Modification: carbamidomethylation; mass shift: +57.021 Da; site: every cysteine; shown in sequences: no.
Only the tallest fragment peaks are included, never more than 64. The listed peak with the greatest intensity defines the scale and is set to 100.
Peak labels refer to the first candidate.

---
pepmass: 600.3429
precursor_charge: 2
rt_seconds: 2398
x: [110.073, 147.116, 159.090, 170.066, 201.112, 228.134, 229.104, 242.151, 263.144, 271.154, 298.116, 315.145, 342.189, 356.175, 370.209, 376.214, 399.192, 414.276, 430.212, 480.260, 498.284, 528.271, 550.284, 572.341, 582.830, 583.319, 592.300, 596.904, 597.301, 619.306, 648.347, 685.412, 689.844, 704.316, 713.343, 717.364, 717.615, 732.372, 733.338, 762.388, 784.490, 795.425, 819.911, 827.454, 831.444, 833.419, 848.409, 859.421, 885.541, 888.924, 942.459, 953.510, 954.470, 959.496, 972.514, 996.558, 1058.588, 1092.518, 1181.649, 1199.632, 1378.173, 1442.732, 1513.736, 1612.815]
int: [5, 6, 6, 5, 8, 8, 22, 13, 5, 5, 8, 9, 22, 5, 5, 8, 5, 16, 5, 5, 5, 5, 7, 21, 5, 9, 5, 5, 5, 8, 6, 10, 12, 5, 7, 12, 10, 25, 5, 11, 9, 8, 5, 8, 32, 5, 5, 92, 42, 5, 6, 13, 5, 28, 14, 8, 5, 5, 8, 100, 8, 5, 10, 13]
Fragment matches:
147.116	y1
376.214	y3
572.341	y5
685.412	y6
784.490	y7
885.541	y8
315.145	b2
996.558	y9-NH3
298.116	b2-NH3
159.090	W immonium
Best candidate: WQTVLPVTQK
Confidence: 0.99
Monoisotopic mass: 1198.6710 Da
Precursor error: +0.2 ppm
Cleavages seen: 6 of 9
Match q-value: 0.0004
Neutral mass: 1198.671 Da
Stretches of unproven order: W1-Q2, P6-V7, T8-Q9

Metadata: Digestion of the proteins employed trypsin.